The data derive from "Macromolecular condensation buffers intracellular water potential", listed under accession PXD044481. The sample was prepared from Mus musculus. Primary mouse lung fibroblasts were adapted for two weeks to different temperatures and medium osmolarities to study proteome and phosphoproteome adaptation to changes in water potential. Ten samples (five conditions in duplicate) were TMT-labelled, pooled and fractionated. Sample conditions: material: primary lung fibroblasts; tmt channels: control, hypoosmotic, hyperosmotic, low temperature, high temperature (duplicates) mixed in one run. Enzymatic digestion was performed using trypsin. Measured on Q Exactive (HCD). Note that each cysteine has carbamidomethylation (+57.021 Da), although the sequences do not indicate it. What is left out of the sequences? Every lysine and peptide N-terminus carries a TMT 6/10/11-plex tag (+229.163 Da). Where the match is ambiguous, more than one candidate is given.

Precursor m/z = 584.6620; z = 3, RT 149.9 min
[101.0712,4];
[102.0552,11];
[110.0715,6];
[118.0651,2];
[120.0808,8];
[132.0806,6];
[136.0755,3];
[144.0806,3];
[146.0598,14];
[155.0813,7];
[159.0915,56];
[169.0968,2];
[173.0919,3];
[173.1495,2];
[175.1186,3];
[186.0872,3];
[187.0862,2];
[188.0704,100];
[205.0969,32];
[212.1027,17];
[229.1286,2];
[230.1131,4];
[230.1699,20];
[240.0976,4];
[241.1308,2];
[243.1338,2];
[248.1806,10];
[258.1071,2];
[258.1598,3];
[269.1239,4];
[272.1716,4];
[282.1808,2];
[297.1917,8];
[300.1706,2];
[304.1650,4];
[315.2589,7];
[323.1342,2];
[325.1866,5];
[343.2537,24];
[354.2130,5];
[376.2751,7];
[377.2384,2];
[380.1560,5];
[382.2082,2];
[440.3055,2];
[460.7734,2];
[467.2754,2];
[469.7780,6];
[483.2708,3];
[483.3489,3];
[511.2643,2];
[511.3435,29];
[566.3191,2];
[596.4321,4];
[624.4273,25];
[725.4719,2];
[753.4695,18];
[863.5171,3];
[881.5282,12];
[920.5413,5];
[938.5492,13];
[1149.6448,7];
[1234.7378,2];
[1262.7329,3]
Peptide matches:
#1 LPALEQGPGGLWVW (99%)
Molecular formula: C82[13C]4H127N18[15N]O20
Monoisotopic mass: 1750.9609 Da
Share of listed intensity explained: 61%
Bonds covered: 11 of 13
Species: Mus musculus
Observed mass: 1750.964 Da
Termini: one end was not made by the enzyme
Residues the ladder does not order: P8-G10
Assignments:
  205.0969 y1
  304.1650 y2
  343.2537 b1
  440.3055 b2
  511.3435 b3
  624.4273 b4
  753.4695 b5
  881.5282 b6
  938.5492 b7
  1149.6448 b10
  1262.7329 b11
  187.0862 y1-H2O
  863.5171 b6-H2O
  920.5413 b7-H2O
  315.2589 a1
  483.3489 a3
  596.4321 a4
  725.4719 a5
  1234.7378 a11
  155.0813 int. GP
  169.0968 int. PA
  186.0872 int. QG
  212.1027 int. GPG
  230.1131 int. EQ-CO
  240.0976 int. EQ-H2O
  243.1338 int. LE
  258.1071 int. EQ
  269.1239 int. GPGG
  282.1808 int. PAL
  300.1706 int. LW
  325.1866 int. PGGL
  511.2643 int. PGGLW
  101.0712 imm(Q)
  102.0552 imm(E)
  159.0915 imm(W)
  230.1699 whole tag